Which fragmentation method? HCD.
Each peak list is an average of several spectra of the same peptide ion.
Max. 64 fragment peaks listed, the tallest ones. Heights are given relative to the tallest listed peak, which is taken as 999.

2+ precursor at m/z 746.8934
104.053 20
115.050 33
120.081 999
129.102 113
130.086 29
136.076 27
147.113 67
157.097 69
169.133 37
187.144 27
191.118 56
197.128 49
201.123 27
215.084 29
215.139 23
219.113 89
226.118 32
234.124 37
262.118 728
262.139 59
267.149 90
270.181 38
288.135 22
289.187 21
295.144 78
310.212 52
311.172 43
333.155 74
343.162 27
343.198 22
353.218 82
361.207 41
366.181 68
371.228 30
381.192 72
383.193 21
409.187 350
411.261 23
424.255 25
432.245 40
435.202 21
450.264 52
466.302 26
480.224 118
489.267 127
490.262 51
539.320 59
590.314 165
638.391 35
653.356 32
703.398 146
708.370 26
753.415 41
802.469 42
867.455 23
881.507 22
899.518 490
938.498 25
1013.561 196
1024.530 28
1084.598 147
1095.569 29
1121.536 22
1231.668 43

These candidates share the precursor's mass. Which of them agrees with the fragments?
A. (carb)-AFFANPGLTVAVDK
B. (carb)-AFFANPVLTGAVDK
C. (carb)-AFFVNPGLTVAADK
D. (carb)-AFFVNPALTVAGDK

Best fit: B
In terms of matched b and y ions, the counts are 14 for A, 16 for B, 7 for C and 10 for D.

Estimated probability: 0.99
Peak identities:
| m/z | ion |
|---|---|
| 147.113 | y1 |
| 262.139 | y2 |
| 361.207 | y3 |
| 432.245 | y4 |
| 489.267 | y5 |
| 590.314 | y6 |
| 703.398 | y7 |
| 802.469 | y8 |
| 899.518 | y9 |
| 450.264 | y9 2+ |
| 1013.561 | y10 |
| 1084.598 | y11 |
| 115.050 | b1 |
| 262.118 | b2 |
| 409.187 | b3 |
| 480.224 | b4 |
| 129.102 | y1-H2O |
| 130.086 | y1-NH3 |
| 343.198 | y3-H2O |
| 881.507 | y9-H2O |
| 234.124 | a2 |
| 381.192 | a3 |
| 169.133 | int(PV-CO) |
| 187.144 | int(LT-CO) |
| 191.118 | int(FA-CO) |
| 197.128 | int(PV) |
| 215.139 | int(LT) |
| 219.113 | int(FA) |
| 267.149 | int(FF-CO) |
| 295.144 | int(FF) |
| 310.212 | int(PVL) |
| 311.172 | int(NPV) |
| 333.155 | int(FAN) |
| 343.162 | int(GAVD) |
| 366.181 | int(FFA) |
| 371.228 | int(VLTG) |
| 411.261 | int(PVLT) |
| 424.255 | int(NPVL) |
| 539.320 | int(PVLTGA) |
| 120.081 | imm F |
| 490.262 | y5 isotope |